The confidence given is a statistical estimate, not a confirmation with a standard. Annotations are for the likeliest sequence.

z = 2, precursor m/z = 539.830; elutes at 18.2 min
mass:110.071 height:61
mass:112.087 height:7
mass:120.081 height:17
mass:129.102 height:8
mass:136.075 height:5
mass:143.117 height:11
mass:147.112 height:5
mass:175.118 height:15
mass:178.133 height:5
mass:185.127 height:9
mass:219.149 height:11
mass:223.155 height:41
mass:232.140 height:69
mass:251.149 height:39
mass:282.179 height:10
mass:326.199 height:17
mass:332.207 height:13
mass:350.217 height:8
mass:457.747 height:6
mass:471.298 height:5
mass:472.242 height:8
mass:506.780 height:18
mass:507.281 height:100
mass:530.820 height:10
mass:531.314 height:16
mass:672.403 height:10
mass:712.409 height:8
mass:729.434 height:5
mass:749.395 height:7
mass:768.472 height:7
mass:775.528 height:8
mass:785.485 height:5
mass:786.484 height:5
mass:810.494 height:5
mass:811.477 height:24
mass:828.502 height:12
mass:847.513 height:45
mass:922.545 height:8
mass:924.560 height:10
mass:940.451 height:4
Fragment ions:
232.140  y2+
110.071  imm. H
847.513  b7+
223.155  a2+
251.149  b2+
811.477  y7-NH3+
531.314  precursor-NH3++
175.118  y1+
332.207  b3-H2O+
828.502  y7+
530.820  precursor-H2O++
924.560  y8-NH3+
712.409  y6-NH3+
350.217  b3+
112.087  imm. R-NH3
729.434  y6+
810.494  y7-H2O+
471.298  y8++
Candidate: HLVLLRDGR (90%)
PTMs: none; Elemental formula: C47H83N17O12; Monoisotopic mass: 1077.6407 Da; Source protein: U6 snRNA-associated Sm-like protein LSm1 (LSM1, O15116); Organism: Homo sapiens; Precursor neutral mass: 1077.645 Da; Residues whose order the peaks leave open: L4-D7

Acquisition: Sample origin: Homo sapiens. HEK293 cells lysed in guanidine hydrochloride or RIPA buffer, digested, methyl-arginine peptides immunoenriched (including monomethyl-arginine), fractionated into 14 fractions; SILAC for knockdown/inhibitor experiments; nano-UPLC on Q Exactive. Conditions of this sample: strain: HEK293; material: cells; extract: total proteome; method: SILAC labelling; fraction: 12. Peptides were produced with trypsin as the protease. How were the ions fragmented? By HCD.